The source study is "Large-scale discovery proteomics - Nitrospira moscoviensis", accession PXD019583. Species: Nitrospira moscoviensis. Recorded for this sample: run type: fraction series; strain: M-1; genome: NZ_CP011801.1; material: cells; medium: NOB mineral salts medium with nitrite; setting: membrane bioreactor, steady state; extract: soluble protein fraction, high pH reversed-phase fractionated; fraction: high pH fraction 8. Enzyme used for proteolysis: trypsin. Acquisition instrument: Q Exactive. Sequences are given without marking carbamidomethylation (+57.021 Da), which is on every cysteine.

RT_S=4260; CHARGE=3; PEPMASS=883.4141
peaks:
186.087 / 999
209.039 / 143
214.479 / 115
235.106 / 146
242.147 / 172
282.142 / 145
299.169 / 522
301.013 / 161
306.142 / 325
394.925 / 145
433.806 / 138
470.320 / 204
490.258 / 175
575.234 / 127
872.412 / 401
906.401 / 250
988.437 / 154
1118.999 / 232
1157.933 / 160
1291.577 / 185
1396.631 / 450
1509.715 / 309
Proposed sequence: GQIITMTCPHIGNYGVTAEDVESR
Estimated probability: 90%
PTMs: only the fixed ones
Calculated mass: 2647.2370 Da
Precursor mass error: -6.3 ppm
Bonds covered: 8 of 23
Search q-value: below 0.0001
Observed mass: 2647.220 Da
Residues the ladder does not order: G1-Q2, T5-C8, P9-H10, G12-V16, T17-D20, V21-R24
Fragment assignments:
490.258	y4
906.401	y8
1396.631	y13
1509.715	y14
872.412	y16^2
1118.999	y20^2
186.087	b2
299.169	b3
988.437	y9-NH3
282.142	b3-NH3
242.147	int(QI)